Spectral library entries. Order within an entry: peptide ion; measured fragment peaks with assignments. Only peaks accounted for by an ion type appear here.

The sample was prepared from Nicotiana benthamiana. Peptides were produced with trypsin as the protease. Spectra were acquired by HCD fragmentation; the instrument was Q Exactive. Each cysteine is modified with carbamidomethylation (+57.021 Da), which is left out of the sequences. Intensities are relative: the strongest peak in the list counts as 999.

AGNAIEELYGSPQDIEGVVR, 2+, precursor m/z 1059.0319
(175.119 177) = y1+
(243.108 148) = b3+
(274.187 70) = y2+
(286.152 113) = a4+
(314.145 384) = b4+
(372.178 60) = int(IEE)
(399.235 127) = a5+
(410.205 119) = b5-NH3+
(427.230 117) = b5+
(430.278 160) = y4+
(539.252 109) = b6-NH3+
(556.275 59) = b6+
(559.322 113) = y5+
(668.293 133) = b7-NH3+
(672.404 151) = y6+
(685.317 149) = b7+
(781.377 113) = b8-NH3+
(798.399 119) = b8+
(944.450 58) = b9-NH3+
(961.474 68) = b9+
(1012.539 684) = y9+
(1099.564 303) = y10+
(1156.592 999) = y11+
(1319.657 879) = y12+
(1432.738 298) = y13+
(1558.720 56) = b15+
(1561.804 261) = y14+
(1672.806 59) = y15-H2O+
(1690.832 390) = y15+
(1803.902 54) = y16+
Posterior probability: 0.99

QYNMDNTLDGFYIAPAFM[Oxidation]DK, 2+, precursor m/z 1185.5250
(262.139 61) = y2+
(264.134 120) = a2+
(275.102 55) = b2-NH3+
(292.128 148) = b2+
(389.144 202) = b3-NH3+
(406.170 149) = b3+
(409.175 136) = y3+
(520.184 67) = b4-NH3+
(556.244 133) = y4+
(578.224 73) = int(PAFM[Oxidation]D)
(627.283 77) = y5+
(634.230 58) = b5-H2O+
(660.333 367) = y6-CH4SO+
(706.325 73) = y6-H2O+
(724.332 999) = y6+
(731.367 234) = y7-CH4SO+
(795.369 562) = y7+
(844.457 80) = y8-CH4SO+
(850.307 186) = b7-NH3+
(908.457 178) = y8+
(1007.517 90) = y9-CH4SO+
(1071.517 233) = y9+
(1218.579 69) = y10+
(1275.594 195) = y11+
(1326.628 70) = y12-CH4SO+
(1390.642 145) = y12+
(1439.724 81) = y13-CH4SO+
(1444.570 63) = b12-H2O+
(1503.700 108) = y13+
(1540.764 55) = y14-CH4SO+
(1628.690 53) = b14-H2O+
Posterior probability: 0.98